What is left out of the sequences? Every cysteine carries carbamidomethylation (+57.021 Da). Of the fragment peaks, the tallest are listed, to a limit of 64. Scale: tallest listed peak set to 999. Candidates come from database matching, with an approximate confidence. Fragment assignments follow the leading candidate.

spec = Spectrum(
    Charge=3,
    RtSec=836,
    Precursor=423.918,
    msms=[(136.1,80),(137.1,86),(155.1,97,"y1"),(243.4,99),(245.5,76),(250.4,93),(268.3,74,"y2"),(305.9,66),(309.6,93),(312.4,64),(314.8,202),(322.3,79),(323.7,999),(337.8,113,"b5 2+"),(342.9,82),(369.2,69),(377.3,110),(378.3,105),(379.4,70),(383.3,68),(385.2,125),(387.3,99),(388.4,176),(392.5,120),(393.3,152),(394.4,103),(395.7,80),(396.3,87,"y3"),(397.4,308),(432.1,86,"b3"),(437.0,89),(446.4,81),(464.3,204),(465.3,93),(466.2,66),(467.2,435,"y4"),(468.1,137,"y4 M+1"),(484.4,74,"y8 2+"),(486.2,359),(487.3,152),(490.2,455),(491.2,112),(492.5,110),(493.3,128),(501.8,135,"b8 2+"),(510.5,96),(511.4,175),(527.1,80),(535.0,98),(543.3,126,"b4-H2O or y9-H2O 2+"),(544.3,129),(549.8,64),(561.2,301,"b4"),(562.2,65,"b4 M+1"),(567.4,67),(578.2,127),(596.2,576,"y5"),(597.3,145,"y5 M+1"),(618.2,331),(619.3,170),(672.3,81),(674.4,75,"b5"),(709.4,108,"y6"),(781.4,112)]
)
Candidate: R[Label:13C(6)15N(4)]K[Label:13C(6)15N(2)]EEIEAQIK[Label:13C(6)15N(2)]
Estimated confidence: almost certain
Other candidates: none in contention
PTMs: a heavy SILAC label on R1, a heavy SILAC label on K2 and a heavy SILAC label on K10
Calculated monoisotopic mass: 1268.7299 Da
Intensity explained: 27%
Cleavages seen: 8 of 9
Stretches of unproven order: R1-K2

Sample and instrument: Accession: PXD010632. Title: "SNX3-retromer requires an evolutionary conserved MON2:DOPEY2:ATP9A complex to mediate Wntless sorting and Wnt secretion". The sample was taken from Homo sapiens. The sample: strain: RPE-1; material: cell lysate; extract: GFP nanotrap immunoprecipitation; silac channels: GFP (light), GFP-SNX3 (medium), GFP-SNX12 (heavy). Proteins were subjected to digestion with trypsin. The spectra come from LTQ Orbitrap Velos, and fragmentation was by CID. Fragments were measured at unit resolution, so match them within 0.5 m/z.